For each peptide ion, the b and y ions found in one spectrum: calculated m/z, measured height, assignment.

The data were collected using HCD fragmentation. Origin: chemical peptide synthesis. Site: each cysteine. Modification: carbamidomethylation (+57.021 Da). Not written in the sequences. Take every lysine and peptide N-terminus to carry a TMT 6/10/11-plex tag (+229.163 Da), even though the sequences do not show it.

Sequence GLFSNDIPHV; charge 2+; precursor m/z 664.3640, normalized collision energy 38
255.145 [36][y2+]  287.192 [4][b1+]  352.198 [41][y3+]  400.276 [10][b2+]  465.282 [1][y4+]  547.344 [13][b3+]  605.825 [1][b9++]  634.376 [5][b4+]  748.419 [5][b5+]  863.446 [100][b6+]
976.530 [16][b7+]

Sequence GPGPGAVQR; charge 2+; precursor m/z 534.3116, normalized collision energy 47
175.119 [100][y1+]  287.192 [40][b1+]  303.178 [27][y2+]  314.182 [8][y6++]  384.244 [6][b2+]  402.246 [7][y3+]  441.266 [50][b3+]  530.305 [10][y5+]  595.340 [70][b5+]  627.357 [19][y6+]
666.377 [86][b6+]  684.379 [15][y7+]  765.446 [19][b7+]  781.432 [27][y8+]

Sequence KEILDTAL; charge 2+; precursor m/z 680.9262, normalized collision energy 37
132.102 [4][y1+]  203.139 [5][y2+]  471.823 [12][b4++]  529.337 [100][b5++]  579.860 [19][b6++]  587.428 [3][b1+]  615.379 [6][b7++]  716.471 [5][b2+]  829.555 [3][b3+]  942.639 [1][b4+]
1057.666 [4][b5+]

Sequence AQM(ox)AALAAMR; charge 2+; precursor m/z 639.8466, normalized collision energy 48
175.119 [100][y1+]  301.207 [70][b1+]  306.159 [12][y2+]  377.197 [12][y3+]  429.266 [41][b2+]  448.234 [13][y4+]  561.318 [10][y5+]  576.301 [8][b3+]  632.355 [11][y6+]  647.338 [10][b4+]
703.392 [29][y7+]  718.376 [11][b5+]  831.460 [3][b6+]  973.534 [7][b8+]

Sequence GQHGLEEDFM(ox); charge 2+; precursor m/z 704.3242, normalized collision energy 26
166.053 [24][y1+]  313.122 [29][y2+]  361.711 [4][b5++]  415.250 [5][b2+]  426.232 [11][b6++]  428.149 [6][y3+]  490.754 [14][b7++]  548.267 [100][b8++]  552.309 [13][b3+]  557.191 [4][y4+]
609.331 [4][b4+]  621.801 [42][b9++]  686.234 [2][y5+]  722.415 [8][b5+]  851.457 [6][b6+]  856.339 [1][y7+]  980.500 [4][b7+]  1095.527 [7][b8+]  1242.595 [2][b9+]

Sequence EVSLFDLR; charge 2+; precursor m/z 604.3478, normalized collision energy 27
175.119 [5][y1+]  288.203 [100][y2+]  359.213 [3][b1+]  458.281 [2][b2+]  545.313 [1][b3+]  658.397 [3][b4+]  805.466 [1][b5+]  849.483 [1][y7+]  920.493 [38][b6+]

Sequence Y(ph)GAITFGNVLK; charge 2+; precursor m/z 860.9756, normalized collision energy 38
376.276 [100][y1+]  473.200 [34][b1+]  489.360 [53][y2+]  530.221 [19][b2+]  588.428 [20][y3+]  601.258 [58][b3+]  702.471 [11][y4+]  714.343 [51][b4+]  759.493 [38][y5+]  815.390 [19][b5+]
906.561 [26][y6+]  962.459 [7][b6+]  1007.609 [33][y7+]  1019.480 [8][b7+]  1120.693 [11][y8+]  1133.523 [25][b8+]  1191.730 [3][y9+]  1232.591 [15][b9+]  1248.751 [11][y10+]  1345.675 [11][b10+]

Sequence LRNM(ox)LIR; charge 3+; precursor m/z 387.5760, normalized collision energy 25
175.119 [100][y1+]  201.147 [3][y3++]  250.181 [38][b2++]  274.665 [3][y4++]  288.203 [65][y2+]  307.203 [28][b3++]  331.686 [6][y5++]  343.254 [10][b1+]  380.720 [22][b4++]  401.287 [63][y3+]
409.737 [3][y6++]  437.263 [45][b5++]  493.805 [57][b6++]  499.355 [6][b2+]  548.323 [8][y4+]  662.365 [11][y5+]  873.518 [3][b5+]

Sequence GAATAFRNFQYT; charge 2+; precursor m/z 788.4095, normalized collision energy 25
120.066 [2][y1+]  283.129 [9][y2+]  287.192 [9][b1+]  358.229 [13][b2+]  411.187 [3][y3+]  429.266 [16][b3+]  452.764 [12][b7++]  509.785 [9][b8++]  530.314 [9][b4+]  583.319 [10][b9++]
601.351 [11][b5+]  647.349 [63][b10++]  728.880 [100][b11++]  748.419 [9][b6+]  828.400 [2][y6+]  975.468 [3][y7+]  1046.505 [4][y8+]  1147.553 [4][y9+]  1218.590 [5][y10+]  1289.627 [4][y11+]
1293.690 [3][b10+]

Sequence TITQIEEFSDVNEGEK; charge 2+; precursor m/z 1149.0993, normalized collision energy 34
331.218 [73][b1+]  376.276 [80][y1+]  444.302 [80][b2+]  505.318 [13][y2+]  545.350 [53][b3+]  562.340 [87][y3+]  673.408 [100][b4+]  691.382 [33][y4+]  786.492 [73][b5+]  805.425 [60][y5+]
904.494 [73][y6+]  915.535 [53][b6+]  1019.521 [20][y7+]  1044.578 [53][b7+]  1106.553 [47][y8+]  1191.646 [27][b8+]  1253.621 [40][y9+]  1278.678 [7][b9+]  1382.664 [27][y10+]  1393.705 [40][b10+]
1492.773 [13][b11+]  1511.706 [33][y11+]  1606.816 [7][b12+]  1624.790 [13][y12+]  1735.859 [7][b13+]  1853.897 [7][y14+]

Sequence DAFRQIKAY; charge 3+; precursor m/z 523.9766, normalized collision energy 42
182.081 [28][y1+]  253.118 [6][y2+]  345.197 [61][b1+]  360.206 [30][b4++]  416.234 [100][b2+]  424.235 [10][b5++]  426.263 [3][y5++]  480.777 [7][b6++]  504.314 [4][y6++]  563.303 [71][b3+]
577.848 [4][y7++]  610.376 [75][y3+]  613.366 [69][y8++]  719.404 [22][b4+]  723.460 [32][y4+]  847.462 [5][b5+]  851.519 [22][y5+]  960.546 [17][b6+]